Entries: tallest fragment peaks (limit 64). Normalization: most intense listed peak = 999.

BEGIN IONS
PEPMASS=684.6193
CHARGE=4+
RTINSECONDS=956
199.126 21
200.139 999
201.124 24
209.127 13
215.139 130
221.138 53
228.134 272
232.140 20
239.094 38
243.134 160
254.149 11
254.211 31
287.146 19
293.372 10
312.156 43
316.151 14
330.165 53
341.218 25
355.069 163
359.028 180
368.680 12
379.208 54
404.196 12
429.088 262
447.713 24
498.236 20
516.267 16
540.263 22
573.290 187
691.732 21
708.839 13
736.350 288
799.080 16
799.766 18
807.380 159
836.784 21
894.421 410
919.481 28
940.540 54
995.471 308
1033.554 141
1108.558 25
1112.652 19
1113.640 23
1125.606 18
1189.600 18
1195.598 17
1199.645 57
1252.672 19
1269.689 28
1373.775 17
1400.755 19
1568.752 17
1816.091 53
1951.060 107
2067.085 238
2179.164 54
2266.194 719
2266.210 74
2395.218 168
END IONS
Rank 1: (+57.02)-GIIESLDLLRPIYSLTSAYGHFGR
Reliability: 0.65
Next best: none of these (0.35)
Annotation: 200.14 a2, 201.12 int. SL, 215.14 int. LT, 228.13 b2, 232.14 y2, 243.13 int. IE, 287.15 y5++, 312.16 int. IES-H2O, 316.15 int. SLD, 330.17 int. IES, 341.22 b3, 368.68 y6++, 379.21 y3, 404.20 y7++, 447.71 y8++, 498.24 y9++, 516.27 y4, 573.29 y5, 736.35 y6, 799.08 y21+++, 807.38 y7, 836.78 y22+++, 894.42 y8, 919.48 y16++, 995.47 y9, 1033.55 y18++, 1108.56 y10, 1189.60 y21-NH3++, 1195.60 y11, 1252.67 b22++, 1951.06 y17, 2179.16 y19, 2266.19 y20, 2395.22 y21

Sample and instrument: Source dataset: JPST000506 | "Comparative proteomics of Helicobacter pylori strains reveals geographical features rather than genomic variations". Sample conditions: organism: Helicobacter pylori. The proteins underwent trypsin digestion.